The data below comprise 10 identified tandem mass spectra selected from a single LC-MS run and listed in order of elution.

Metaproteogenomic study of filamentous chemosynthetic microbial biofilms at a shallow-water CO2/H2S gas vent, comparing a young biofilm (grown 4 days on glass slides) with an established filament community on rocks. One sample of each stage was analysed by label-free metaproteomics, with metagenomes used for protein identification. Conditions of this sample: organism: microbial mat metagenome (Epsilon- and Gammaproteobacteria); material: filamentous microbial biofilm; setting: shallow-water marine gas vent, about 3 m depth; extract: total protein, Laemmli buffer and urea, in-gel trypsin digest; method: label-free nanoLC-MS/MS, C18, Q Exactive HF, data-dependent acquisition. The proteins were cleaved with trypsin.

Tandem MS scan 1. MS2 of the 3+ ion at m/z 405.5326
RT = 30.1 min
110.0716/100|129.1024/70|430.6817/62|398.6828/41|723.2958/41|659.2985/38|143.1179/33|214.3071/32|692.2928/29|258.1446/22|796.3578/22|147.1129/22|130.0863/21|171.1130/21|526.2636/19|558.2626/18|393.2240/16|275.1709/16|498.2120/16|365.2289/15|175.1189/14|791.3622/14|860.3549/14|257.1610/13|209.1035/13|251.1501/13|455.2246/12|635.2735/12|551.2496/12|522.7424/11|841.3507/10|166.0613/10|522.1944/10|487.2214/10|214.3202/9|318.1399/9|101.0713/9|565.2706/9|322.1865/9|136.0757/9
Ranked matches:
1. VAALHGDM(+15.99)EQK, 99%
Elemental formula: C50H83N15O18S; Calculated monoisotopic mass: 1213.5761 Da; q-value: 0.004; Order taken from the database: G6-D7, M8-E9
Peak assignments: 110.0716 = imm(H); 129.1024 = y1-H2O+; 430.6817 = y7++; 398.6828 = y7-CH4SO++; 723.2958 = y6+; 659.2985 = y6-CH4SO+; 143.1179 = a2+; 258.1446 = y2-NH3+; 796.3578 = y7-CH4SO+; 147.1129 = y1+; 130.0863 = y1-NH3+; 171.1130 = b2+; 526.2636 = y10-CH4SO++; 558.2626 = y10++; 393.2240 = int AALH; 275.1709 = y2+; 860.3549 = y7+; 257.1610 = y2-H2O+; 251.1501 = int LH; 455.2246 = y8-CH4SO++; 551.2496 = y4+; 522.7424 = y9++; 487.2214 = y8++; 101.0713 = imm(Q); 322.1865 = int ALH
Another precursor seems to contribute: IEDHAHQVGHC(+57.02)YR, 4+, precursor 406.19. Ions: 175.1189 = y1+; 498.2120 = y3+; 635.2735 = y4+; 692.2928 = y5+; 791.3622 = y6+

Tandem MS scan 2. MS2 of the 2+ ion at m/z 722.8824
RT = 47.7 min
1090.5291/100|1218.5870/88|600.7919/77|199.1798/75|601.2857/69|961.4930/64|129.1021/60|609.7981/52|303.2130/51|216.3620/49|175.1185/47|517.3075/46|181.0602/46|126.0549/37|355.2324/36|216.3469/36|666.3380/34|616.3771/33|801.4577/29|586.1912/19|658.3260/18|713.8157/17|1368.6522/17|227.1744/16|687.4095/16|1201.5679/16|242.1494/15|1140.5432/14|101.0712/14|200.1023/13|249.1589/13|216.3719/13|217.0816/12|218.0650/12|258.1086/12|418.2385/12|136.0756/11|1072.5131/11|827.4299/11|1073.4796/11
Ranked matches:
1. IIQEC(+57.02)NAVVDRK, 99%
Elemental formula: C60H105N19O20S; Calculated monoisotopic mass: 1443.7504 Da; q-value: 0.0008; Order taken from the database: R11-K12
Peak assignments: 1090.5291 = y9+; 1218.5870 = y10+; 600.7919 = y10-H2O++; 199.1798 = a2+; 601.2857 = y10-NH3++; 961.4930 = y8+; 129.1021 = y1-H2O+; 609.7981 = y10++; 303.2130 = y2+; 517.3075 = y4+; 355.2324 = b3+; 666.3380 = y11++; 616.3771 = y5+; 801.4577 = y7+; 227.1744 = b2+; 687.4095 = y6+; 1201.5679 = y10-NH3+; 242.1494 = int IQ; 101.0712 = imm(Q); 258.1086 = int QE; 418.2385 = y3+; 1072.5131 = y9-H2O+

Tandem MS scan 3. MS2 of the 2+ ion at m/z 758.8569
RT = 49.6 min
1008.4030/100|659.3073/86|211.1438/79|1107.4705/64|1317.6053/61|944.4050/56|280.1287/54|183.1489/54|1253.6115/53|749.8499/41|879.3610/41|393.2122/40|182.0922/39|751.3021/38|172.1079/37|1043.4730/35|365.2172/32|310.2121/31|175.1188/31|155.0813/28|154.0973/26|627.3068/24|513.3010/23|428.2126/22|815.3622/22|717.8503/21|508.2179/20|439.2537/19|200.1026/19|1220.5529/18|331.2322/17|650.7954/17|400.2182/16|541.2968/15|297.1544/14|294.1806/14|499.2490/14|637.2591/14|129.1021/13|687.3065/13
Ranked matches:
1. QAPLVEQNEAM(+15.99)DR, 99%
Elemental formula: C61H101N19O24S; Calculated monoisotopic mass: 1515.6988 Da; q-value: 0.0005; Order taken from the database: Q1-A2, A10-D12
Peak assignments: 1008.4030 = y8+; 659.3073 = y11++; 211.1438 = int PL; 1107.4705 = y9+; 1317.6053 = y11+; 944.4050 = y8-CH4SO+; 280.1287 = b3-NH3+; 183.1489 = int PL-CO; 1253.6115 = y11-CH4SO+; 749.8499 = prec-H2O++; 879.3610 = y7+; 393.2122 = b4-NH3+; 182.0922 = b2-H2O+; 751.3021 = y6+; 172.1079 = a2+; 1043.4730 = y9-CH4SO+; 310.2121 = int PLV; 175.1188 = y1+; 627.3068 = y11-CH4SO++; 815.3622 = y7-CH4SO+; 508.2179 = y4+; 439.2537 = int PLVE; 200.1026 = b2+; 1220.5529 = y10+; 650.7954 = y11-NH3++; 297.1544 = b3+; 637.2591 = y5+; 687.3065 = y6-CH4SO+

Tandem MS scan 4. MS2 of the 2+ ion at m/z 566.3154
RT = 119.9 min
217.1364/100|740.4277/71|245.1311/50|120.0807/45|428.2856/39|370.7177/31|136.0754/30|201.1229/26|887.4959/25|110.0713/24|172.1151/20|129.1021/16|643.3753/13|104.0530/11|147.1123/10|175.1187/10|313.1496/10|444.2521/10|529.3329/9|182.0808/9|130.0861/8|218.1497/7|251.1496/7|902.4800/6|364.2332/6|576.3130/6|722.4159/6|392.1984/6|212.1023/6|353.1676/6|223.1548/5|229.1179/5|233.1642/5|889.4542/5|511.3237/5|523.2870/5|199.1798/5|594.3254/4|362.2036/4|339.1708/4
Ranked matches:
1. MLFPNTPLAK, 99%
Elemental formula: C53H86N12O13S; Calculated monoisotopic mass: 1130.6158 Da; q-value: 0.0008; Order taken from the database: M1-L2, P7-L8
Peak assignments: 217.1364 = a2+; 740.4277 = y7+; 245.1311 = b2+; 120.0807 = imm(F); 428.2856 = y4+; 370.7177 = y7++; 201.1229 = y2-NH3+; 887.4959 = y8+; 129.1021 = y1-H2O+; 643.3753 = y6+; 104.0530 = imm(M); 147.1123 = y1+; 313.1496 = int PNT; 444.2521 = y8++; 529.3329 = y5+; 130.0861 = y1-NH3+; 218.1497 = y2+; 722.4159 = y7-H2O+; 392.1984 = b3+; 212.1023 = int PN; 511.3237 = y5-H2O+; 523.2870 = int PNTPL; 594.3254 = int PNTPLA; 362.2036 = y7-NH3++

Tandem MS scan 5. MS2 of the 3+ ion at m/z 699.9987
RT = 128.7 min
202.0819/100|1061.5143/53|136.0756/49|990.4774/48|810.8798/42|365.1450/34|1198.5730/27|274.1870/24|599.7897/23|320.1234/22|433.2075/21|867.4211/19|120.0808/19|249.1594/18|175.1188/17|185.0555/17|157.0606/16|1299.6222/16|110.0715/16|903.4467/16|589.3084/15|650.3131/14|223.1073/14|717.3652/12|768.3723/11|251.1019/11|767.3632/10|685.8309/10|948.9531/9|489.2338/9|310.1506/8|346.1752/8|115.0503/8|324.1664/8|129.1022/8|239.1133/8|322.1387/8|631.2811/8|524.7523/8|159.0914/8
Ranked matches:
1. SNYISYATHASWQWEVR, 99%
Elemental formula: C96H132N26O28; Calculated monoisotopic mass: 2096.9704 Da; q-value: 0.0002; Order taken from the database: S1-N2, W14-E15
Peak assignments: 202.0819 = b2+; 1061.5143 = y8+; 136.0756 = imm(Y); 990.4774 = y7+; 810.8798 = y13++; 365.1450 = b3+; 1198.5730 = y9+; 274.1870 = y2+; 599.7897 = y9++; 867.4211 = y14++; 175.1188 = y1+; 185.0555 = b2-NH3+; 1299.6222 = y10+; 110.0715 = imm(H); 903.4467 = y6+; 589.3084 = y4+; 650.3131 = y10++; 223.1073 = int SY-CO; 717.3652 = y5+; 251.1019 = int SY; 767.3632 = y12++; 685.8309 = y11++; 948.9531 = y15++; 310.1506 = int ATH; 239.1133 = int TH; 322.1387 = int SYA; 159.0914 = imm(W)

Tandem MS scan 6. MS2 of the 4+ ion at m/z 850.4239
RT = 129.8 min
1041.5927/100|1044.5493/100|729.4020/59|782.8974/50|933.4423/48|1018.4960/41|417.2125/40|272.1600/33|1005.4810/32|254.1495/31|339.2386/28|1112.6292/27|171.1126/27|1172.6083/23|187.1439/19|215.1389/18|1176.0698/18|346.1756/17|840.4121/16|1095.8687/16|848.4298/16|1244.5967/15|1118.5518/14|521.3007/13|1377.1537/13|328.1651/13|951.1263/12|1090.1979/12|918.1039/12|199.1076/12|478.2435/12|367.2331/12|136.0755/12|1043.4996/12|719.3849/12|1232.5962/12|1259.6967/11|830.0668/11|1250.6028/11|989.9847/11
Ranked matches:
1. IGTIYVYTHDSIGLGEDGPTHQPVEQLATMR, 99%
Elemental formula: C149H232N40O49S; Calculated monoisotopic mass: 3397.6613 Da; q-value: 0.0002; Order taken from the database: Y7-T8, G15-E16, G18-H21, P23-V24, Q26-L27, A28-R31
Peak assignments: 1044.5493 = y9+; 782.8974 = y14++; 933.4423 = y17++; 1018.4960 = y19++; 272.1600 = b3+; 1005.4810 = y27+++; 254.1495 = b3-H2O+; 171.1126 = b2+; 1172.6083 = y10+; 187.1439 = int TI-CO; 215.1389 = int TI; 1176.0698 = y22++; 840.4121 = y15++; 1095.8687 = y30+++; 848.4298 = y7+; 1244.5967 = y23++; 1118.5518 = y21++; 951.1263 = y26+++; 918.1039 = y25+++; 199.1076 = int PT; 478.2435 = y4+; 367.2331 = b4-H2O+; 136.0755 = imm(Y); 719.3849 = y6+; 1232.5962 = b11-H2O+; 830.0668 = y23+++; 1250.6028 = b11+; 989.9847 = y18++

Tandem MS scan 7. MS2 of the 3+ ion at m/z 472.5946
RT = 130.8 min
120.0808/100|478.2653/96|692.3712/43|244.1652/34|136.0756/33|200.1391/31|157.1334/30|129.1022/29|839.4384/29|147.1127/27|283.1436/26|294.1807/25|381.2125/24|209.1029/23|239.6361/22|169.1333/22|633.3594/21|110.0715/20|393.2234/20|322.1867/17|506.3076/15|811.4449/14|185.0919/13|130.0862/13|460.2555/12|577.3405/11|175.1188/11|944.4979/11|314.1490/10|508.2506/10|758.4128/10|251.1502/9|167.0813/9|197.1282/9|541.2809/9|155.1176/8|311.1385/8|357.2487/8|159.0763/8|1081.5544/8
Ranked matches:
1. AIAHLADFVPSFK, 98%
Elemental formula: C68H102N16O17; Calculated monoisotopic mass: 1414.7609 Da; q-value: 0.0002; Order taken from the database: A1-H4
Peak assignments: 120.0808 = imm(F); 478.2653 = y4+; 692.3712 = b7+; 157.1334 = a2+; 129.1022 = y1-H2O+; 839.4384 = b8+; 147.1127 = y1+; 294.1807 = y2+; 381.2125 = y3+; 209.1029 = int AH; 239.6361 = y4++; 169.1333 = int VP-CO; 110.0715 = imm(H); 393.2234 = b4+; 322.1867 = int IAH; 506.3076 = b5+; 811.4449 = a8+; 185.0919 = int PS; 130.0862 = y1-NH3+; 460.2555 = y4-H2O+; 577.3405 = b6+; 251.1502 = int HL; 167.0813 = int PS-H2O; 197.1282 = int VP

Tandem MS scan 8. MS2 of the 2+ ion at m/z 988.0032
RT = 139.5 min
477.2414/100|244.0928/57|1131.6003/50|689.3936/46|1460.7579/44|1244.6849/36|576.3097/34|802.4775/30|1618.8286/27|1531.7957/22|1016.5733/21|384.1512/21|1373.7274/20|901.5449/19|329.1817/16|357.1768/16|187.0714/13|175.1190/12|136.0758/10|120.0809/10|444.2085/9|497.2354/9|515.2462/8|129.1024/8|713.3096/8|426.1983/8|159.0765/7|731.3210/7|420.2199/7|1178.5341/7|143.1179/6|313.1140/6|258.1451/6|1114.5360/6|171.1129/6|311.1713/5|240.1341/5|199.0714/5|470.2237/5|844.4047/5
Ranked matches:
1. DAGLSASEIDDVILVGGSTR, 99%
Elemental formula: C82H139N23O33; Calculated monoisotopic mass: 1973.9906 Da; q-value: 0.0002; Order taken from the database: D1-A2, G17-T19
Peak assignments: 477.2414 = y5+; 244.0928 = b3+; 1131.6003 = y11+; 689.3936 = y7+; 1460.7579 = y14+; 1244.6849 = y12+; 576.3097 = y6+; 802.4775 = y8+; 1618.8286 = y16+; 1531.7957 = y15+; 1016.5733 = y10+; 1373.7274 = y13+; 901.5449 = y9+; 329.1817 = a4+; 357.1768 = b4+; 187.0714 = b2+; 175.1190 = y1+; 444.2085 = b5+; 497.2354 = b6-H2O+; 515.2462 = b6+; 713.3096 = b8-H2O+; 426.1983 = b5-H2O+; 159.0765 = a2+; 731.3210 = b8+; 420.2199 = y4+; 143.1179 = int GL-CO; 258.1451 = int GLS; 171.1129 = int GL; 240.1341 = int GLS-H2O; 844.4047 = b9+

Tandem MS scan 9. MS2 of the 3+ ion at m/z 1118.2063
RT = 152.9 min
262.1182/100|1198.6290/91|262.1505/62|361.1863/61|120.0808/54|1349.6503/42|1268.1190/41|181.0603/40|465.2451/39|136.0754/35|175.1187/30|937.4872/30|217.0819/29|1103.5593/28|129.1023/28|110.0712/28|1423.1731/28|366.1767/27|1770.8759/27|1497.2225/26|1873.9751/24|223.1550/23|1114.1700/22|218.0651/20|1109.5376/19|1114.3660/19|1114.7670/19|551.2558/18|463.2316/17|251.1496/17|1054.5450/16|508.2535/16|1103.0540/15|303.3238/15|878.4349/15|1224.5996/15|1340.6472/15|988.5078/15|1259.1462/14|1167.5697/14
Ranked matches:
1. FNVFFYSNEETTPAFTMKPVEVEVIEER, 90%
Elemental formula: C154H226N34O48S; Calculated monoisotopic mass: 3351.6009 Da; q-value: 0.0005; Order taken from the database: F1-N2, E10-T12, P13-K18, P19-E27
Peak assignments: 262.1182 = b2+; 1198.6290 = y10+; 361.1863 = b3+; 120.0808 = imm(F); 1349.6503 = y23++; 1268.1190 = y22++; 136.0754 = imm(Y); 175.1187 = y1+; 937.4872 = y16++; 1103.5593 = y19++ isotope; 1423.1731 = y24++; 1873.9751 = y16+; 508.2535 = b4+; 1103.0540 = y19++; 1224.5996 = y21++; 1340.6472 = y23-H2O++; 1167.5697 = y20++

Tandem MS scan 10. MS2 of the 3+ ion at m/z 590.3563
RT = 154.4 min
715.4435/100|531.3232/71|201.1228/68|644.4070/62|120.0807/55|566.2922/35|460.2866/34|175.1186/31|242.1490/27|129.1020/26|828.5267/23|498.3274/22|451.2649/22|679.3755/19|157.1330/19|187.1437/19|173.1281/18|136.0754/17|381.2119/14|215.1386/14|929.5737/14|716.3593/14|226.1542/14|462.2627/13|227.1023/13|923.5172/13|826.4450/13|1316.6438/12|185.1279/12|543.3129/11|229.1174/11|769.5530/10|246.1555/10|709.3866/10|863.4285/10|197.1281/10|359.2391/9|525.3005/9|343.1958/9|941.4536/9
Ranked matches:
1. IQTLSPSLTIAIATLAR, 99%
Elemental formula: C79H141N21O24; Calculated monoisotopic mass: 1768.0458 Da; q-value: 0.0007; Order taken from the database: I1-Q2, L4-S5, P6-L8
Peak assignments: 715.4435 = y7+; 531.3232 = y5+; 201.1228 = int LS; 644.4070 = y6+; 460.2866 = y4+; 175.1186 = y1+; 242.1490 = b2+; 828.5267 = y8+; 157.1330 = int IA-CO; 187.1437 = int TL-CO; 173.1281 = int LS-CO; 215.1386 = int TL; 929.5737 = y9+; 923.5172 = b9-H2O+; 185.1279 = int IA; 543.3129 = b5+; 246.1555 = y2+; 709.3866 = b7-H2O+; 197.1281 = int TL-H2O; 359.2391 = y3+; 525.3005 = b5-H2O+; 343.1958 = b3+